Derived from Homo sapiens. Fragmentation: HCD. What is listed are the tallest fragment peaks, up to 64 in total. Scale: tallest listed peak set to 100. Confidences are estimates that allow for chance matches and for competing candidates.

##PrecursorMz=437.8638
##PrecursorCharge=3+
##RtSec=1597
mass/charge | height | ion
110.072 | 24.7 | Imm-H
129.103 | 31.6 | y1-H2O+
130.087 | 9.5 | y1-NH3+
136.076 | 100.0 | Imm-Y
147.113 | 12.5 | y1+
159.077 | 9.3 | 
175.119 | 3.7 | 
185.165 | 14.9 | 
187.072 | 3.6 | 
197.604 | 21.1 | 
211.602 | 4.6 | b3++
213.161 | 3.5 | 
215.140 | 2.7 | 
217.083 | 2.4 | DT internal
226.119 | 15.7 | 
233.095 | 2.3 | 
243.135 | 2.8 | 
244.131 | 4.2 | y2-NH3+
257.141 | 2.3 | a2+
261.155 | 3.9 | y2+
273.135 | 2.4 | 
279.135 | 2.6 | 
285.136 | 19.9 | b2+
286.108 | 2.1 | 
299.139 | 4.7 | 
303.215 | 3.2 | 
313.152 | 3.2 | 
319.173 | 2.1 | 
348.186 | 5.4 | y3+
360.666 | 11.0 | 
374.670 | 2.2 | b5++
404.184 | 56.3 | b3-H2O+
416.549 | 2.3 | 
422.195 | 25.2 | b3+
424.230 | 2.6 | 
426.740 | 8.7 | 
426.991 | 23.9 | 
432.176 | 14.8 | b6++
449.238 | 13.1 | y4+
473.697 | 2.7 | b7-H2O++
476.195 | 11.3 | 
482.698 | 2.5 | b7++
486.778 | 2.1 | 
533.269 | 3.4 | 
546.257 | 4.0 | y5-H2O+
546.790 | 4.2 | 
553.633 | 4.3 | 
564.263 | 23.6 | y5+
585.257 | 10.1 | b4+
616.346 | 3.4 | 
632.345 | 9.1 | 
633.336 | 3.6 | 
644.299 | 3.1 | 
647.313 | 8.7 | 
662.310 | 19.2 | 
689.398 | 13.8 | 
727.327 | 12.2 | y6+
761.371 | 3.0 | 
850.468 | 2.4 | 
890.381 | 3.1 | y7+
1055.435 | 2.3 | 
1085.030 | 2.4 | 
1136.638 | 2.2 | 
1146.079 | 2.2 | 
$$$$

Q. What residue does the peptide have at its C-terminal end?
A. Lysine [K].

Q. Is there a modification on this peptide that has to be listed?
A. No modifications to list.

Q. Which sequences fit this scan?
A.
- HFHYYDTSNK - high, 99%

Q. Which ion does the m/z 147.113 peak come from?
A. m/z 147.113 represents y1+, namely the last residue (K), charge 1+.

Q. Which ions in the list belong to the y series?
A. y1, y2, y3, y4, y5, y6 and y7.

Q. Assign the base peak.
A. The identity of the m/z 136.076 peak is Imm-Y: the immonium ion of tyrosine.

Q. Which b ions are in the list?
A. b2, b3, b4, b5, b6 and b7.